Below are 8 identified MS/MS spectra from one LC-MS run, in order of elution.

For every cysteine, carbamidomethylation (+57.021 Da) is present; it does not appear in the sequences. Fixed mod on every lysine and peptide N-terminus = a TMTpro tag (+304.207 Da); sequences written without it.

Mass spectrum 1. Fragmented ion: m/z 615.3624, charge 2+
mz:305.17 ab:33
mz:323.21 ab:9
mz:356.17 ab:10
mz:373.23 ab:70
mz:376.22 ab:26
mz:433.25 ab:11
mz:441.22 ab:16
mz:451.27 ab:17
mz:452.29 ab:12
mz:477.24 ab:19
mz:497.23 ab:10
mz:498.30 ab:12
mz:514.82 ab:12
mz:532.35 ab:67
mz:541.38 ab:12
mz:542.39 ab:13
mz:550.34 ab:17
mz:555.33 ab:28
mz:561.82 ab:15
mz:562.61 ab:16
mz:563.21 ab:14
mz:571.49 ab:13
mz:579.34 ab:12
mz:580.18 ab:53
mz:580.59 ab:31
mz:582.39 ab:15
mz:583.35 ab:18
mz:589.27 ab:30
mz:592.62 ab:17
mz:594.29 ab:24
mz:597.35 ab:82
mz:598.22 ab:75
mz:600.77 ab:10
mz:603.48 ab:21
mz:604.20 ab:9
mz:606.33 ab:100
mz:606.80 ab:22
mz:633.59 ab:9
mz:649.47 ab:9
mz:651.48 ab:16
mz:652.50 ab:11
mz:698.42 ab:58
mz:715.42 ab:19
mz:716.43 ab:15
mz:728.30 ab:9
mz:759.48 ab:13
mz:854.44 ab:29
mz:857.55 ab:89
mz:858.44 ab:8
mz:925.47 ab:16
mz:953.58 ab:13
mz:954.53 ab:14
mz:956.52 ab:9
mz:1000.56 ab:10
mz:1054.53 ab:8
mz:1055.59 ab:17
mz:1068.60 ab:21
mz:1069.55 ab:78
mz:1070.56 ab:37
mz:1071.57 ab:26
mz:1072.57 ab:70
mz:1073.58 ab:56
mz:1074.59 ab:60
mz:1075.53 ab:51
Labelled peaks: {"y3-NH3": 356.17, "y3": 373.23, "b1": 376.22, "b2": 433.25, "b3": 532.35, "y5-H2O": 583.35, "p-H2O++": 606.33, "y6": 698.42, "y8": 854.44, "b6": 857.55, "b6 isotope": 858.44, "b7": 954.53, "b8": 1055.59}
Ranking: {"AGVPVEPTR": "99%"}
PTMs: only the fixed ones
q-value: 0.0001

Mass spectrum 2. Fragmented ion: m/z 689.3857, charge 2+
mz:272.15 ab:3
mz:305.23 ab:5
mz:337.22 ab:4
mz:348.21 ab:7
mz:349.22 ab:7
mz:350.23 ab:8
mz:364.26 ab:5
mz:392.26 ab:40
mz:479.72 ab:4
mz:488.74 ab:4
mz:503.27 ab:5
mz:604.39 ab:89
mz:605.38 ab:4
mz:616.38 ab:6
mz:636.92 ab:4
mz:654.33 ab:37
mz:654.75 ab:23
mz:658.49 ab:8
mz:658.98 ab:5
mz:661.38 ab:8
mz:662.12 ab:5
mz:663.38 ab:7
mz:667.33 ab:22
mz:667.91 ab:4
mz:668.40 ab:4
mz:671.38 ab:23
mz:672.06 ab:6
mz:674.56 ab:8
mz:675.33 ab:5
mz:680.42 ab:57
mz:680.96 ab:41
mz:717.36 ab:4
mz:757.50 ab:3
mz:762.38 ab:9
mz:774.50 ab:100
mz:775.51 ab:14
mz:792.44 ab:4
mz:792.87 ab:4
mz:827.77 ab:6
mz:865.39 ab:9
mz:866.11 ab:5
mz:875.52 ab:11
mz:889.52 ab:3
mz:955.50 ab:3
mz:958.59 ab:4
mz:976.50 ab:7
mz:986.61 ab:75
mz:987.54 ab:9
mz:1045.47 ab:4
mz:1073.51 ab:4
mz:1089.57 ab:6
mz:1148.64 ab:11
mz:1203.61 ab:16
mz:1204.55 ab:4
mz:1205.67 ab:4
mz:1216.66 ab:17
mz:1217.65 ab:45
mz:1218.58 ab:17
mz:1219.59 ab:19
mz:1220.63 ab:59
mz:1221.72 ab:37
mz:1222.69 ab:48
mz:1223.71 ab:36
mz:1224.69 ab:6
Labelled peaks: {"y2-NH3": 272.15, "y6-H2O++": 350.23, "a1": 364.26, "b1": 392.26, "y4": 503.27, "b3": 604.39, "b3 isotope": 605.38, "y5": 616.38, "b4": 661.38, "p-H2O++": 680.42, "y7-NH3": 757.50, "b5": 762.38, "y7": 774.50, "y7 isotope": 775.51, "b6": 875.52, "y8": 889.52, "b7-H2O": 958.59, "b7": 976.50, "y9": 986.61, "y9 isotope": 987.54, "b8": 1089.57, "b9": 1203.61, "b9 isotope": 1204.55}
Ranking: {"SPDGTITLNR": "99%"}
PTMs: only the fixed ones
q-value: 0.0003

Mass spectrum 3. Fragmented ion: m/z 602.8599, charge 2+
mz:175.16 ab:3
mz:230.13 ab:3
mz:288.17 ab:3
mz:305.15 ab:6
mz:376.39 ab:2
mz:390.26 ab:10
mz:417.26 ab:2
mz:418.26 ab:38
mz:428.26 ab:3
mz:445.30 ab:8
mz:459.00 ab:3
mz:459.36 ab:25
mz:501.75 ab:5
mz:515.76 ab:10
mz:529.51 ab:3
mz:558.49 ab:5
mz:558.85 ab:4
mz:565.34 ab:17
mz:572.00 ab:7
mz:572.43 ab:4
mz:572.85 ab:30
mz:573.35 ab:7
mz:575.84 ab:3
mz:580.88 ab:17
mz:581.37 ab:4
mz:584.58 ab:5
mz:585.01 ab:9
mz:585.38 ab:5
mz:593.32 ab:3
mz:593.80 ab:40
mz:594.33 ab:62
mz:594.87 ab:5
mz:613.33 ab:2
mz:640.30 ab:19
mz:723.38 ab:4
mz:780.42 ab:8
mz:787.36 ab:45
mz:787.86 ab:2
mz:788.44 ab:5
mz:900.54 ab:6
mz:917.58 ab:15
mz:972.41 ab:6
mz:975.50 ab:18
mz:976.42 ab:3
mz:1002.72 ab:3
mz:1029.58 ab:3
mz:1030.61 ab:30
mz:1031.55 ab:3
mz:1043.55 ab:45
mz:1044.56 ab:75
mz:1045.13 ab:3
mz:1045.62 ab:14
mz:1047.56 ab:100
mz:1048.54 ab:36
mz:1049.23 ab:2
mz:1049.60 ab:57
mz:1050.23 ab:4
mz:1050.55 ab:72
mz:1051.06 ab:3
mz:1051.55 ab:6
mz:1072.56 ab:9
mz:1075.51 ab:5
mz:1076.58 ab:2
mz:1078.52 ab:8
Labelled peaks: {"y1": 175.16, "y2": 288.17, "a1": 390.26, "b1": 418.26, "b6++": 459.36, "b7++": 515.76, "b2": 565.34, "p-H2O++": 593.80, "y6": 640.30, "b4": 723.38, "b5": 780.42, "y7": 787.36, "b6": 917.58, "b7": 1030.61, "b7 isotope": 1031.55}
Ranking: {"LFGTGHLR": "99%"}
PTMs: only the fixed ones
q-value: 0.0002

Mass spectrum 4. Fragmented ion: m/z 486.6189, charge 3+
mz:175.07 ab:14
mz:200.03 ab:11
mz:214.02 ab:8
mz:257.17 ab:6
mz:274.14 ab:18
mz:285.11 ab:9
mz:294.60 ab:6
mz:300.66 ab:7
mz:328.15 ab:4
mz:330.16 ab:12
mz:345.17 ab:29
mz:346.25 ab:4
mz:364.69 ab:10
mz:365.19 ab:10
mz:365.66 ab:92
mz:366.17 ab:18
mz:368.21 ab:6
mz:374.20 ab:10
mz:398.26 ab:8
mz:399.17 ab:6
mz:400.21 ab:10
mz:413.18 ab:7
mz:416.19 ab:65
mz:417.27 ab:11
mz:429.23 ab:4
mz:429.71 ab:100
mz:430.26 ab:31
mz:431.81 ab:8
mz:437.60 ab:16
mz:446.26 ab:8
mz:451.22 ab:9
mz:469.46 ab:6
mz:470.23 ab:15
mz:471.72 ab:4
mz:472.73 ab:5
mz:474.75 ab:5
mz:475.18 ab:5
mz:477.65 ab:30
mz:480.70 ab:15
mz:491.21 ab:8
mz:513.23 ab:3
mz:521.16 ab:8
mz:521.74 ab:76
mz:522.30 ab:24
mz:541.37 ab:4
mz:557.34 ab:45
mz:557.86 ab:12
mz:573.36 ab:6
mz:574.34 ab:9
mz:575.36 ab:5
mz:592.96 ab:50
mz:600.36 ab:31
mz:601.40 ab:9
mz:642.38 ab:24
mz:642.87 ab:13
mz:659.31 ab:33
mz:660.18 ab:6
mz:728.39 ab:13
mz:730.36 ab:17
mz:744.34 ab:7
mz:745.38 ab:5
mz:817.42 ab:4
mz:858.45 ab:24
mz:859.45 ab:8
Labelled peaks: {"y1": 175.07, "y2-NH3": 257.17, "y2": 274.14, "y6++": 300.66, "y3-NH3": 328.15, "y3": 345.17, "y7++": 364.69, "b5++": 365.66, "y4-H2O": 398.26, "y8++": 400.21, "y4": 416.19, "y4 isotope": 417.27, "b6++": 429.71, "y5-NH3": 470.23, "p-H2O+++": 480.70, "b2": 491.21, "b8++": 521.74, "b9++": 557.34, "b10++": 592.96, "y6": 600.36, "y6 isotope": 601.40, "b11++": 642.38, "b4": 659.31, "b4 isotope": 660.18, "y7": 728.39, "b5": 730.36, "b6": 858.45, "b6 isotope": 859.45}
Ranking: {"DAPAAQLAAAVR": "99%"}
PTMs: only the fixed ones
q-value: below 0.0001

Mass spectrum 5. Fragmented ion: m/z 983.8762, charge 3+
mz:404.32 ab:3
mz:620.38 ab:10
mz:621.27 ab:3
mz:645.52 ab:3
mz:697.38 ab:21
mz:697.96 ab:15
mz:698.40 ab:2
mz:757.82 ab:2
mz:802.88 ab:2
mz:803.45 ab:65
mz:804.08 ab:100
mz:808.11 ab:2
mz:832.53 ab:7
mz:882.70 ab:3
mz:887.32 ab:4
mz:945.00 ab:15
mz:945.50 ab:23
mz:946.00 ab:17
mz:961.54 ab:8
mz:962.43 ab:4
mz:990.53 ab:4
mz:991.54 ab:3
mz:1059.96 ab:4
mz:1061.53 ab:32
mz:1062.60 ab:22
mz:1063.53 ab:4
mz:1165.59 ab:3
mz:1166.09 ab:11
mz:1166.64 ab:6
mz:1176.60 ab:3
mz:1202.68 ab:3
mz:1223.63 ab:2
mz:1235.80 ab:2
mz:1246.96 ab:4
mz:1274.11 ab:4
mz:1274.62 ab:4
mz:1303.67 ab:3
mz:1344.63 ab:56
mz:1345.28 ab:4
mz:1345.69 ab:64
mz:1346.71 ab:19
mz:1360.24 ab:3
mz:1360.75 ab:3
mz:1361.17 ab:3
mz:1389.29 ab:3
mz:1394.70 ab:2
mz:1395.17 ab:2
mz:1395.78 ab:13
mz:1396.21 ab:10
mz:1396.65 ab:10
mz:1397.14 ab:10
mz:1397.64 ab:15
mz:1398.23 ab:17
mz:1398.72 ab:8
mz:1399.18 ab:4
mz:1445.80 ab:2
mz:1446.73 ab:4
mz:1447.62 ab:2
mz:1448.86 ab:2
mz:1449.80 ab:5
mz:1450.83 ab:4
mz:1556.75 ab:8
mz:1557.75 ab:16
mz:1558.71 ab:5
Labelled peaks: {"b1": 404.32, "b3": 620.38, "b3 isotope": 621.27, "b7++": 697.38, "b9++": 803.45, "b5": 832.53, "b12++": 945.50, "b6": 961.54, "b6 isotope": 962.43, "y9": 990.53, "y9 isotope": 991.54, "y10": 1061.53, "y10 isotope": 1062.60, "y19++": 1166.09, "y11": 1176.60, "y13": 1344.63, "y15": 1556.75}
Ranking: {"VTDLVEKPDPADAPSNYAIIGR": "99%"}
PTMs: only the fixed ones
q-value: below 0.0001

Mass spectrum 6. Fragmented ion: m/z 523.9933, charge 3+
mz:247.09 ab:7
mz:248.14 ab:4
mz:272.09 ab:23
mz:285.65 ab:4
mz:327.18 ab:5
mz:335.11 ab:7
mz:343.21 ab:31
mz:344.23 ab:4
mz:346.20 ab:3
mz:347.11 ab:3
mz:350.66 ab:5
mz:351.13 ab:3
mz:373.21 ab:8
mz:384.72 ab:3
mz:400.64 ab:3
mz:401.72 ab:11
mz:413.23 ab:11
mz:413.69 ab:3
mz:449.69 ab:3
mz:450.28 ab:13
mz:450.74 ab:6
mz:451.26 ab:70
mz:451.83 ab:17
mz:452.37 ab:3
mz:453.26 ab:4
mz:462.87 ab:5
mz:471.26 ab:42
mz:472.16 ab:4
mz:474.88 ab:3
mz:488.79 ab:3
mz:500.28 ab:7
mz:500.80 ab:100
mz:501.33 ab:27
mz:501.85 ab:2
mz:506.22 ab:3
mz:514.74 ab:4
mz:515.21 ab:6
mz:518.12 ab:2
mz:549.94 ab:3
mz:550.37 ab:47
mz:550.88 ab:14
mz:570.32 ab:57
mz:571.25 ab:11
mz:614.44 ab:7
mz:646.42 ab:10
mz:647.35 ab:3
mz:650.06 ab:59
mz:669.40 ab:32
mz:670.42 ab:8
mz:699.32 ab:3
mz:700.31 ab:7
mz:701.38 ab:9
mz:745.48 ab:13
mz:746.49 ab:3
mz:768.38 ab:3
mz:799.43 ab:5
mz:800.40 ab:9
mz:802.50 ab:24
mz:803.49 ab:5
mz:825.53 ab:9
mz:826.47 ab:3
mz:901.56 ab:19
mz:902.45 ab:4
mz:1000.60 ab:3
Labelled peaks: {"y2": 272.09, "y5++": 285.65, "y3": 343.21, "b4++": 373.21, "y7++": 384.72, "b5++": 401.72, "y8++": 413.23, "b6++": 451.26, "y4-H2O": 453.26, "y9++": 462.87, "y4": 471.26, "y4 isotope": 472.16, "b7++": 500.80, "b8++": 550.37, "y5": 570.32, "y5 isotope": 571.25, "b9++": 614.44, "b3": 646.42, "b3 isotope": 647.35, "b10++": 650.06, "y6": 669.40, "y6 isotope": 670.42, "b4": 745.48, "b4 isotope": 746.49, "y7": 768.38, "b5": 802.50, "b5 isotope": 803.49, "y8": 825.53, "y8 isotope": 826.47, "b6": 901.56, "b6 isotope": 902.45, "b7": 1000.60}
Ranking: {"LDIVGVVVQAPR": "99%"}
PTMs: only the fixed ones
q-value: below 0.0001

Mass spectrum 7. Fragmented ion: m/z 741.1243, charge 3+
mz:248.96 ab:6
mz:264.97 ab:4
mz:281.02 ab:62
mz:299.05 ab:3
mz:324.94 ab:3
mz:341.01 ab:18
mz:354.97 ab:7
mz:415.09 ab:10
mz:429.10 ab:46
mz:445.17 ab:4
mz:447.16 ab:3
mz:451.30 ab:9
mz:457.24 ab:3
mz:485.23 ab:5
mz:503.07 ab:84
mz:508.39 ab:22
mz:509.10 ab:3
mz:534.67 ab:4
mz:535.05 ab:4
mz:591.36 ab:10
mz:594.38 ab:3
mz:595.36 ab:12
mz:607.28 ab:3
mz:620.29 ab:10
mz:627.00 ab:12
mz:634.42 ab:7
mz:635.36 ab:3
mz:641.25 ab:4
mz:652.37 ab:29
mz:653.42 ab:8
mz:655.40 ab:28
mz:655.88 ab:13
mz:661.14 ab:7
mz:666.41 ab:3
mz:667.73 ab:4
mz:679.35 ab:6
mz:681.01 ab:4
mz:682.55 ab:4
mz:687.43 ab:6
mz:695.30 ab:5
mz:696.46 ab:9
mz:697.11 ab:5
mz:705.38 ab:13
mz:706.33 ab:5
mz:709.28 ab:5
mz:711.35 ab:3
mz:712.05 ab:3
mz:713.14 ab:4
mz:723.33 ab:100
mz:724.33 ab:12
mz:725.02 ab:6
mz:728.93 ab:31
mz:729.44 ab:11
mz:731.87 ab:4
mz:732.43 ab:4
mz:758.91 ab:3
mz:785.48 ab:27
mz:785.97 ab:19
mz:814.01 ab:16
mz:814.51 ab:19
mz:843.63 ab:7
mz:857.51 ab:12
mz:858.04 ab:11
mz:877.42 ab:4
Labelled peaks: {"y1": 451.30, "y2": 508.39, "b8++": 591.36, "y3": 595.36, "y10++ or b9++": 627.00, "y4-H2O": 634.42, "y4": 652.37, "y4 isotope": 653.42, "b10++": 655.40, "b11++": 728.93, "b12++": 785.48, "b13++": 814.01, "b14++": 857.51}
Ranking: {"QQIPVVVLAGFLGSGK": "90%"}
PTMs: only the fixed ones
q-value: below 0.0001

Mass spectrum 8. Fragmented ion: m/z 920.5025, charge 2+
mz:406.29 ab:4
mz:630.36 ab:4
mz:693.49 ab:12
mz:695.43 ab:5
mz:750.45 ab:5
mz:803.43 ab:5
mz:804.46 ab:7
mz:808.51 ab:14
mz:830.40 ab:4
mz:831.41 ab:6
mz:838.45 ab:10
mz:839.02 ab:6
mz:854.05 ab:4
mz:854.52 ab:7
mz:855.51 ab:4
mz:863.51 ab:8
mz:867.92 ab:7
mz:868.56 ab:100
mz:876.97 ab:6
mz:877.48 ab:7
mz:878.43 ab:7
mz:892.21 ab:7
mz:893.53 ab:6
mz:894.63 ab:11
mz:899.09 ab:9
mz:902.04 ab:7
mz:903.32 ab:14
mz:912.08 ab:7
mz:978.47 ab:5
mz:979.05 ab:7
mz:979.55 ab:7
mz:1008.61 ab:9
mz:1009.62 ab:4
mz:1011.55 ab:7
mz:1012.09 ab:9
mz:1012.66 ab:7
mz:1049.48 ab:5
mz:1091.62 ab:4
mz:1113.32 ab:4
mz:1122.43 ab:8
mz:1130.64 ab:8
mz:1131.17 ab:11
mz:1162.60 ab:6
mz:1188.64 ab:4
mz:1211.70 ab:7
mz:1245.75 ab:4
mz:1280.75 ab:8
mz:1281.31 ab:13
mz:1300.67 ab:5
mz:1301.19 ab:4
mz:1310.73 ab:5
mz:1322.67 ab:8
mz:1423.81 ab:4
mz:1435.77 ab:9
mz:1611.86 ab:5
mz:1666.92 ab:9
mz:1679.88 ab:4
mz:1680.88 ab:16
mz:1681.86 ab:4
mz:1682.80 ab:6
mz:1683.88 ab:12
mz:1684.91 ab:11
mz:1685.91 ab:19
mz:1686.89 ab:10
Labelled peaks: {"b1": 406.29, "y6": 630.36, "b4": 750.45, "y8": 830.40, "b5": 863.51}
Ranking: {"TLCALFAEVLGADR": "90%"}
PTMs: only the fixed ones
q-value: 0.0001

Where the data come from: The sample originates from Streptomyces formicae. Sample details: material: whole-cell biomass; medium: SFM agar; time: 5 days growth. Protein digestion was performed with trypsin. The mass spectrometer used was Orbitrap Eclipse, with CID as the fragmentation method. MS2 resolution: low (0.5 m/z tolerance).